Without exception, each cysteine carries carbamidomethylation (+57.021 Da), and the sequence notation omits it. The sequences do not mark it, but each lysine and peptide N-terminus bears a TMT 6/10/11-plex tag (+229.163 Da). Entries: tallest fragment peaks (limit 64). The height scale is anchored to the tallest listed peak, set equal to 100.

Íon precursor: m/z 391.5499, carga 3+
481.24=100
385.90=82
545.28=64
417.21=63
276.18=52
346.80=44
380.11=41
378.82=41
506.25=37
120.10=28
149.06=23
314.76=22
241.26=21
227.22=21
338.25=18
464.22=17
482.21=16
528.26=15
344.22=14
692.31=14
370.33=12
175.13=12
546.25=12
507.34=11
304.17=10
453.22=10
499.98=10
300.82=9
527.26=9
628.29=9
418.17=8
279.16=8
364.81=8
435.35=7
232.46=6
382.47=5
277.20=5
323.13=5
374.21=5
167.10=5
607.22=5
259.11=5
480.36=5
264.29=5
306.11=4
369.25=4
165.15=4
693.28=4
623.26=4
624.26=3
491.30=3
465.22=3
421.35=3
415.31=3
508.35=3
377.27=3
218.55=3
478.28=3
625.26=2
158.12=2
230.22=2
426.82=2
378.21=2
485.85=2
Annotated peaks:
y1: 175.13
y2: 304.17
y3: 417.21
y4: 545.28
y5: 692.31
y5(2+): 346.80
y6(2+): 415.31
b1: 344.22
b2: 481.24
b2(2+): 241.26
b3: 628.29
b3(2+): 314.76
b4(2+): 378.82
b5(2+): 435.35
b6(2+): 499.98
y1-17: 158.12
y4-18: 527.26
y4-17: 528.26
b2-17: 464.22
a2: 453.22
precursor-18(3+): 385.90
F immonium: 120.10
y3 iso1: 418.17
b2-17 iso1: 465.22
b2 iso1: 482.21
y4 iso1: 546.25
y5 iso1: 693.28
Top hit: NHFQIER
Match probability: 99%
Elemental formula: C49[13C]4H82N15[15N]O14
Theoretical neutral mass: 1171.6301 Da
Bond coverage: 6 of 6
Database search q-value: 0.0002
Order not shown by the fragments: none

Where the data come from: The analysed material came from Rattus norvegicus. Recorded for this sample: strain: Han Wistar (RjHan:WI); time: 12 weeks on diet; diet: CDAA and CSAA animals mixed in one TMT plex. Peptides were produced with trypsin as the protease. Instrument and fragmentation method: Orbitrap Fusion Lumos, CID. Expect fragment mass errors of up to 0.5 m/z.